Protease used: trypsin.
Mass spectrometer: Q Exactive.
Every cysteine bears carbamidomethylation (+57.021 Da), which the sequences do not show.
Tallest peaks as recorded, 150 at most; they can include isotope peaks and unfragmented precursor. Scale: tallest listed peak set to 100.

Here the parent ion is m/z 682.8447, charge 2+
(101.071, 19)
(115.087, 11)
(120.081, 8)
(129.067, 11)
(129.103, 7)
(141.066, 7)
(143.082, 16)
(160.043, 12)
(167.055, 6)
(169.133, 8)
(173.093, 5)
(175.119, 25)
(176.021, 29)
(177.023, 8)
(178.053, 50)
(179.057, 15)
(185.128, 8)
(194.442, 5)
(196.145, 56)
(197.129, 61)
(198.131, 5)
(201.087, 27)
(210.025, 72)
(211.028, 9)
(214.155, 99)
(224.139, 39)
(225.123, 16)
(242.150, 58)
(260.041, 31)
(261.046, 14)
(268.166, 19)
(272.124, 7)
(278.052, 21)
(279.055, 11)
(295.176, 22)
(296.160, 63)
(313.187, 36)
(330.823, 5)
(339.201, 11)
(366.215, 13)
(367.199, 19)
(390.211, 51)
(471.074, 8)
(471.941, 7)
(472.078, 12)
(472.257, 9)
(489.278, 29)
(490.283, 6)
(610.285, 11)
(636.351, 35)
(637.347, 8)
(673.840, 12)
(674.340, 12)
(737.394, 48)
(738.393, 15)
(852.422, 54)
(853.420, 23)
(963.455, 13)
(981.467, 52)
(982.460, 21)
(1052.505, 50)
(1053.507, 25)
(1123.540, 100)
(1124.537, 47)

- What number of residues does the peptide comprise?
  12 residues long.

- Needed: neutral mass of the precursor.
  Computed: 1363.675 Da. Method: (m/z − 1.00728) × 2.

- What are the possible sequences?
  QLAAEDTFVSQR
Chance of being right: 99%

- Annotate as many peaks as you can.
  y10 at 1123.540, a2 at 214.155, b3-17 at 296.160, b2 at 242.150, y7 at 852.422, y8 at 981.467, y3 at 390.211, y9 at 1052.505, y6 at 737.394, y10 iso1 at 1124.537, b2-18 at 224.139, b3 at 313.187, y5 at 636.351, y4 at 489.278, internal AE at 201.087, y9 iso1 at 1053.507, y1 at 175.119, y7 iso1 at 853.420, b3-18 at 295.176, a1 at 101.071, b4-17 at 367.199, b2-17 at 225.123, internal AA at 143.082, y6 iso1 at 738.393, b4-18 at 366.215, y8-18 at 963.455, precursor-18^2+ at 673.840, precursor-18^2+ iso1 at 674.340, internal AA-28 at 115.087, b6-18 at 610.285, y4-17 at 472.257, immonium F at 120.081, internal LA at 185.128, internal AAE at 272.124, y4 iso1 at 490.283, internal AE-28 at 173.093

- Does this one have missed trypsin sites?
  The peptide contains none.